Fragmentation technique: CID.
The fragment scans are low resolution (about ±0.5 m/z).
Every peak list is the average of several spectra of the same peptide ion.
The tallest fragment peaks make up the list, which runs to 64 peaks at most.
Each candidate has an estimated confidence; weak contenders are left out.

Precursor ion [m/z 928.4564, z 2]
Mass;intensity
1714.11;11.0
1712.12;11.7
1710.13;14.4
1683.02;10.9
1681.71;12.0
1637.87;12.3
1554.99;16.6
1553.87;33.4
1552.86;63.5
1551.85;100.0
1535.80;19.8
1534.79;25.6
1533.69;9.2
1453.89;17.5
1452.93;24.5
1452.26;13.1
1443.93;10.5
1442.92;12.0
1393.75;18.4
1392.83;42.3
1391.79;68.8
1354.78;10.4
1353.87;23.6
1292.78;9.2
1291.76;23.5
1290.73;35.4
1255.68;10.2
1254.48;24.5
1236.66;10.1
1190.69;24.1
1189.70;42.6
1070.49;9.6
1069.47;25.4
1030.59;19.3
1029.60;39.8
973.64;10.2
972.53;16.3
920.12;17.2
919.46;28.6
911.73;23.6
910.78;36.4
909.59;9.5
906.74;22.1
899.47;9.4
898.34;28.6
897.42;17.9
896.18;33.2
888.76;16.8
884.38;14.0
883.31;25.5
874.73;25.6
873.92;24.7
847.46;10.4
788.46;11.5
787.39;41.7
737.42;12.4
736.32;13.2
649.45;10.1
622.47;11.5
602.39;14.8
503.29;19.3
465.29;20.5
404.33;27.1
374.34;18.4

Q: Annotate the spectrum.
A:
- y4+, 404.33
- y5+, 503.29
- y6+, 602.39
- y8+, 787.39
- y10+, 972.53
- y11+, 1029.60
- y12+, 1189.70
- y13+, 1290.73
- y14+, 1391.79
- b1+, 465.29
- b7+, 1069.47
- b9+, 1254.48
- b10+, 1353.87
- b11+, 1452.93
- b14+, 1681.71
- b3-H2O+, 649.45
- b9-H2O+, 1236.66
- parent-H2O++, 919.46
- y8+ isotope, 788.46
- y10+ isotope, 973.64
- y11+ isotope, 1030.59
- b7+ isotope, 1070.49
- y12+ isotope, 1190.69
- b9+ isotope, 1255.68
- y13+ isotope, 1291.76
- b10+ isotope, 1354.78
- y14+ isotope, 1392.83
- b11+ isotope, 1453.89

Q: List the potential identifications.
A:
  (itraq8)-C(cam)TTC(cam)GGQGQVVSAAR: 99%

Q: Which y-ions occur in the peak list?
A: y4, y5, y6, y8, y10, y11, y12, y13 and y14.

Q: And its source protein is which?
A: Chaperone protein dnaJ A6, chloroplastic (DJA6, Q9SJZ7), residues 241 to 255.

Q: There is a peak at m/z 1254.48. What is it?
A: The ion at m/z 1254.48 is b9+, corresponding to the first 9 residues (CTTCGGQGQ), charge 1+.